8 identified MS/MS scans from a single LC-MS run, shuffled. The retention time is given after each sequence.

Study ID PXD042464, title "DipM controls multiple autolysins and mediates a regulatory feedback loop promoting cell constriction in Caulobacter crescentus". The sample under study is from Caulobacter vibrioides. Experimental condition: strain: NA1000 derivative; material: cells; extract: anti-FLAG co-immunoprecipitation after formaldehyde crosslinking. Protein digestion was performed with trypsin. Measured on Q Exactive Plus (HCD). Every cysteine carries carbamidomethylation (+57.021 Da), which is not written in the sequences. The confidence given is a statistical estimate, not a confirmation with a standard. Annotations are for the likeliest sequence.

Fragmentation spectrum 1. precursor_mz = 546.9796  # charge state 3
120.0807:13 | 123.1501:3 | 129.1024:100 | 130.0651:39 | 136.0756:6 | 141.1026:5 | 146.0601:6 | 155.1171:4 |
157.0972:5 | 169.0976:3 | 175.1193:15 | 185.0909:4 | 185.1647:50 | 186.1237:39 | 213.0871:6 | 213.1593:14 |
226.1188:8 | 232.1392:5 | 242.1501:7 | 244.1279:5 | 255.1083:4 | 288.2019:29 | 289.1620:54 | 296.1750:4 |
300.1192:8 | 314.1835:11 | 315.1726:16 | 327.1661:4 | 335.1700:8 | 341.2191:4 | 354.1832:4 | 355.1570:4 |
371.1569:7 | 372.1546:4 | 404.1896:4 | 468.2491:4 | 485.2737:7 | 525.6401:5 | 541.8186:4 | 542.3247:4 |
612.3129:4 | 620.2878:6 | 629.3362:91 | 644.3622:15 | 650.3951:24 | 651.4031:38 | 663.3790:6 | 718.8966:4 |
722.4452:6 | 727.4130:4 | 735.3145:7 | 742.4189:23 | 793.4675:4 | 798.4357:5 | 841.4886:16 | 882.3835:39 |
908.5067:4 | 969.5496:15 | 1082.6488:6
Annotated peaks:
b2-NH3: 169.0976
y1: 175.1193
b2: 186.1237
int(GSV-H2O): 226.1188
int(GSV): 244.1279
y2: 289.1620
b3-H2O: 296.1750
b3: 314.1835
y5 2+: 315.1726
int(VLQ): 341.2191
y3: 404.1896
y8 2+: 485.2737
y9 2+: 541.8186
y9 2+ 13C: 542.3247
y5-NH3: 612.3129
y5: 629.3362
y12 2+: 663.3790
y13-NH3 2+: 718.8966
y13 2+: 727.4130
y6: 742.4189
b8: 798.4357
y7: 841.4886
y8: 969.5496
Proposed sequence: GKQGSVLQVLPKDNR
Match confidence: high, 99%
RT: 23.2 min

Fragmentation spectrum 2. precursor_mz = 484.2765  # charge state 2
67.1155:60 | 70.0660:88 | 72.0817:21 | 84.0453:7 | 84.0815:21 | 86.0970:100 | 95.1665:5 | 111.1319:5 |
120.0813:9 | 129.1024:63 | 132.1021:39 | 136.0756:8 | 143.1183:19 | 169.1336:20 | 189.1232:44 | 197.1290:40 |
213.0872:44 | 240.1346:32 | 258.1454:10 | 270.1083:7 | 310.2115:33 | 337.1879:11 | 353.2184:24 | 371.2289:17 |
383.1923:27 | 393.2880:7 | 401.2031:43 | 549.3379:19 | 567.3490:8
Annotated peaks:
P immonium: 70.0660
V immonium: 72.0817
E-H2O immonium: 84.0453
K-NH3 immonium: 84.0815
L/I immonium: 86.0970
y1: 132.1021
int(PV-CO): 169.1336
y2: 189.1232
int(PV): 197.1290
int(PD): 213.0872
b2-H2O: 240.1346
b2: 258.1454
int(PDG): 270.1083
int(PVL): 310.2115
b3-H2O: 337.1879
y4-H2O: 383.1923
y4: 401.2031
b5-H2O: 549.3379
b5: 567.3490
Proposed sequence: EKPVLPDGL
Match confidence: high, 99%
RT: 39.3 min

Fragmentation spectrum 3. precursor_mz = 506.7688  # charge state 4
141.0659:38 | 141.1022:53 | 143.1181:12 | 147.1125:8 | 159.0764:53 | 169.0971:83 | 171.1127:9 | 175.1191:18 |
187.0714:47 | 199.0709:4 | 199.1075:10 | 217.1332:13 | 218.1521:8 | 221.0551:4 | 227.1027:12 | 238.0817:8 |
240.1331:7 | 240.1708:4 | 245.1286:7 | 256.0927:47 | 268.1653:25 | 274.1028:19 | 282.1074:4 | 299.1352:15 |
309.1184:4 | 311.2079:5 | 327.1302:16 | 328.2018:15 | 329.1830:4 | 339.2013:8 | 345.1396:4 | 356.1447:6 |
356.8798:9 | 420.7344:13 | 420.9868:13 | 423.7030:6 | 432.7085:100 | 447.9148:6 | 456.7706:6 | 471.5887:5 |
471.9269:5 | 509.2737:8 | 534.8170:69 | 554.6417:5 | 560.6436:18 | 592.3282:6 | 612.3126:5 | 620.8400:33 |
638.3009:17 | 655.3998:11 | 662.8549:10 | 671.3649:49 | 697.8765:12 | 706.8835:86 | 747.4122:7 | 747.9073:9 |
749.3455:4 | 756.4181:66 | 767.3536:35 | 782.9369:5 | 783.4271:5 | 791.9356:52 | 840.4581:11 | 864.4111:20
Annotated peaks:
int(AP-CO): 141.1022
int(AV-CO): 143.1181
a2: 159.0764
int(AP): 169.0971
int(AV): 171.1127
y1: 175.1191
b2: 187.0714
int(EP-CO): 199.1075
int(EP): 227.1027
int(APA): 240.1331
b3-H2O: 256.0927
int(PAV): 268.1653
b3: 274.1028
b4-H2O: 327.1302
y5 2+: 328.2018
int(VATG): 329.1830
int(APAV): 339.2013
b4: 345.1396
y9 3+: 356.8798
y12 3+: 447.9148
y7 2+: 456.7706
y13 3+: 471.5887
y13 3+ 13C: 471.9269
y9 2+: 534.8170
y16 3+: 560.6436
y10 2+: 592.3282
y11 2+: 620.8400
y5: 655.3998
y12-NH3 2+: 662.8549
y12 2+: 671.3649
y13-H2O 2+: 697.8765
y13 2+: 706.8835
y14-H2O 2+: 747.4122
y14-NH3 2+: 747.9073
y14 2+: 756.4181
y15-H2O 2+: 782.9369
y15-NH3 2+: 783.4271
y15 2+: 791.9356
y16 2+: 840.4581
Proposed sequence: GESAPAVATGDGVKEPLNRR
Match confidence: high, 99%
RT: 18.6 min

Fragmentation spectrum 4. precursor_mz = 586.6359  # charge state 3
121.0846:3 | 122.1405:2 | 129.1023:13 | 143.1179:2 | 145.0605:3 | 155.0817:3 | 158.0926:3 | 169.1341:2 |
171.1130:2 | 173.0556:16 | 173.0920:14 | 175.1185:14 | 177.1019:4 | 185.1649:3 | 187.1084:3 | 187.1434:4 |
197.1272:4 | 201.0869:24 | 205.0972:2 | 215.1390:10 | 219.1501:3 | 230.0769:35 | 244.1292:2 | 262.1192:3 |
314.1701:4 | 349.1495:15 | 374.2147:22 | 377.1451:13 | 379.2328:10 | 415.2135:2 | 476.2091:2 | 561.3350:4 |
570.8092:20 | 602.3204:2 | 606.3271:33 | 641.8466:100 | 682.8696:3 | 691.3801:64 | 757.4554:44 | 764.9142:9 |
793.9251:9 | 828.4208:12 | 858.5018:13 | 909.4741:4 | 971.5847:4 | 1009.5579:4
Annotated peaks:
int(VA-CO): 143.1179
a2: 145.0605
y1-NH3: 158.0926
int(VA): 171.1130
b2: 173.0556
y1: 175.1185
int(GF-CO): 177.1019
int(GF): 205.0972
b3: 230.0769
int(GGF): 262.1192
a4: 349.1495
y3: 374.2147
b4: 377.1451
b5: 476.2091
y10 2+: 570.8092
y5: 602.3204
y11 2+: 606.3271
y12 2+: 641.8466
y13-NH3 2+: 682.8696
y13 2+: 691.3801
y14 2+: 764.9142
y7: 828.4208
Proposed sequence: DGGFVAAGVRPELDQAR
Match confidence: high, 99%
RT: 34.5 min

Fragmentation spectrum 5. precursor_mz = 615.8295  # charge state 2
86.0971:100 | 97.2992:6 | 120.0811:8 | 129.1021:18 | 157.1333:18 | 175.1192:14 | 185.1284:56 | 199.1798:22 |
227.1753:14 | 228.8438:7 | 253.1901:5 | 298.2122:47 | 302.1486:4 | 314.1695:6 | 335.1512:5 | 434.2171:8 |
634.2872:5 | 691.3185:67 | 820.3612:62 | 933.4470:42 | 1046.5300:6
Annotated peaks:
L/I immonium: 86.0971
a2: 157.1333
y1: 175.1192
b2: 185.1284
int(LL-CO): 199.1798
int(LL): 227.1753
b3: 298.2122
y2: 335.1512
y3: 434.2171
y6: 691.3185
y7: 820.3612
y8: 933.4470
y9: 1046.5300
Proposed sequence: LALLEGAEVCR
Match confidence: high, 99%
RT: 40.5 min

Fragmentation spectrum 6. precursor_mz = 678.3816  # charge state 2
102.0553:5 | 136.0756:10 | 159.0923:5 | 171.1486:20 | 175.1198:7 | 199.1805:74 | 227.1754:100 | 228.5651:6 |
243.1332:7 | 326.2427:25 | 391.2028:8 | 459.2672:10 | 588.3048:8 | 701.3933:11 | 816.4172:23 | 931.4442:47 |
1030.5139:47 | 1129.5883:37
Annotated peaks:
E immonium: 102.0553
y1: 175.1198
a2: 199.1805
b2: 227.1754
int(IE): 243.1332
b3: 326.2427
y4: 459.2672
y5: 588.3048
y6: 701.3933
y7: 816.4172
y8: 931.4442
y9: 1030.5139
y10: 1129.5883
Proposed sequence: ILVVDDIEANVR
Match confidence: high, 99%
RT: 48.5 min

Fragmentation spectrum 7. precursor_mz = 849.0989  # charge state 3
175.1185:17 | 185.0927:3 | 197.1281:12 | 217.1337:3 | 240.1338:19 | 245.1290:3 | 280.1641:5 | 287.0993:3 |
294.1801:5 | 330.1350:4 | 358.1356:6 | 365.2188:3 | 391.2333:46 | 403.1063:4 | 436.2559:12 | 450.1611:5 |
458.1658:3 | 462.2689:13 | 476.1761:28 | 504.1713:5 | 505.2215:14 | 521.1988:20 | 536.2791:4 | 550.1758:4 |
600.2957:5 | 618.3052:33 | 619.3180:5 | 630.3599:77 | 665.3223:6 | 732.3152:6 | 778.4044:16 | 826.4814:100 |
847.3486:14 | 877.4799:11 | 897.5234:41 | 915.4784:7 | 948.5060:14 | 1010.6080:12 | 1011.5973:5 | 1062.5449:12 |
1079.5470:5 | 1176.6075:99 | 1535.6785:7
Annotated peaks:
int(PS): 185.0927
int(PV): 197.1281
int(PF-CO): 217.1337
int(PAA): 240.1338
int(PF): 245.1290
y2: 294.1801
y7 2+: 365.2188
y3: 391.2333
int(GDDD): 403.1063
int(PVPAA): 436.2559
y4: 462.2689
b5: 505.2215
b6-H2O: 600.2957
b6: 618.3052
y6: 630.3599
y8: 826.4814
y9: 897.5234
b9: 915.4784
y10: 1010.6080
b10: 1062.5449
b15: 1535.6785
Proposed sequence: SSSDKIPSLFGDDDALAPVPAAPFK
Match confidence: high, 99%
RT: 62.8 min

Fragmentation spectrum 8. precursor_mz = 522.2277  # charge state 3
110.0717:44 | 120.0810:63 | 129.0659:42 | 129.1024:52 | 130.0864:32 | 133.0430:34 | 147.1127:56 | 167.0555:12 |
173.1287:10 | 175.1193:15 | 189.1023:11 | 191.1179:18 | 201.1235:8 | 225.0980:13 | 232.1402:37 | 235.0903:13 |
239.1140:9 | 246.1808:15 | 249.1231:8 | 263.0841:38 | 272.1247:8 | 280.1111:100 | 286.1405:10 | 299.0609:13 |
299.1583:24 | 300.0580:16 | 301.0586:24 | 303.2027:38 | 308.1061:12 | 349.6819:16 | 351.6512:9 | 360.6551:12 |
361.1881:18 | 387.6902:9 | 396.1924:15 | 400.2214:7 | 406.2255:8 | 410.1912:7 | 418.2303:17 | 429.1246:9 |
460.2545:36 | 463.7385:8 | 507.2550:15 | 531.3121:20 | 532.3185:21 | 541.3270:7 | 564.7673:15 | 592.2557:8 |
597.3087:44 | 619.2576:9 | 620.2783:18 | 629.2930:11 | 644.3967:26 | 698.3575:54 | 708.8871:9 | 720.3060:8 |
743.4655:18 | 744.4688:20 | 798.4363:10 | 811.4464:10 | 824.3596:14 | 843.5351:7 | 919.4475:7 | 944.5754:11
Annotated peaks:
H immonium: 110.0717
F immonium: 120.0810
a1: 133.0430
y1: 175.1193
y2: 232.1402
int(TH): 239.1140
a2: 280.1111
int(VEG): 286.1405
y5 2+: 299.1583
b2: 308.1061
y6 2+: 349.6819
y3: 361.1881
y7 2+: 406.2255
y4: 460.2545
y8 2+: 463.7385
y9 2+: 507.2550
y10 2+: 564.7673
y5: 597.3087
y11-H2O 2+: 620.2783
y11 2+: 629.2930
y6: 698.3575
y7: 811.4464
Proposed sequence: CFEDSDITHVEGR
Match confidence: high, 99%
Likely co-fragmented peptide: GAESHHTVVLIDGVK (3+), giving b2 129.0659, y1 147.1127, y2 246.1808, y3 303.2027, y4 418.2303, y5 531.3121, b6 619.2576, y6 644.3967, b7 720.3060, y7 743.4655
RT: 23.9 min